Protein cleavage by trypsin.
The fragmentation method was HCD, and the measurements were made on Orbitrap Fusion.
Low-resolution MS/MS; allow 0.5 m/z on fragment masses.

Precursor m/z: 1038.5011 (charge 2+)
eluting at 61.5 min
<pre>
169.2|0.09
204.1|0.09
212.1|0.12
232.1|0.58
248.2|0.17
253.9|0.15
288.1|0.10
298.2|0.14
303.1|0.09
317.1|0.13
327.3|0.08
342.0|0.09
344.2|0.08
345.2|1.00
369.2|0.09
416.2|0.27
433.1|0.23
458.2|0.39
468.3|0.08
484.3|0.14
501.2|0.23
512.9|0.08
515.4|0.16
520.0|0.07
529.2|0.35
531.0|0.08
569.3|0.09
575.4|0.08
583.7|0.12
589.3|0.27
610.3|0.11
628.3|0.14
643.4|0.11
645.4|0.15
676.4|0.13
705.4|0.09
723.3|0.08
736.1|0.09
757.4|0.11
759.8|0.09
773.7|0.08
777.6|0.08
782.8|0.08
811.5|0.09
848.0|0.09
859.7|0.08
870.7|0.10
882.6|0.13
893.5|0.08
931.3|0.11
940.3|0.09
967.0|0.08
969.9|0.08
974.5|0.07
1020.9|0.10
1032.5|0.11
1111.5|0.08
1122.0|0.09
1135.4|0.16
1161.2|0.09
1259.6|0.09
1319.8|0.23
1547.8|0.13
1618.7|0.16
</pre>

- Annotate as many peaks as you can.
  248.2	y(2) +TK
433.1	y(4) +GQ
589.3	y(6) +GV
676.4	y(7) +S
1547.8	y(15)
1618.7	y(16) +A
232.1	b(2) +C(+57.02)A
345.2	b(3) +I
458.2	b(4) +L
529.2	b(5) +A
628.3	b(6) +V
757.4	b(7) +E
416.2	y(4)-NH3
515.4	y(5)-NH3
610.3	b(6)-H2O
204.1	a(2)
317.1	a(3)
1259.6	a(12)
501.2	a(5) or y(10)-H2O(2+)

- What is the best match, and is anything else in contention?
  1. C(+57.02)AILAVEGENDDISGVGQTK [99%]

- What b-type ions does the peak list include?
  b2, b3, b4, b5, b6 and b7.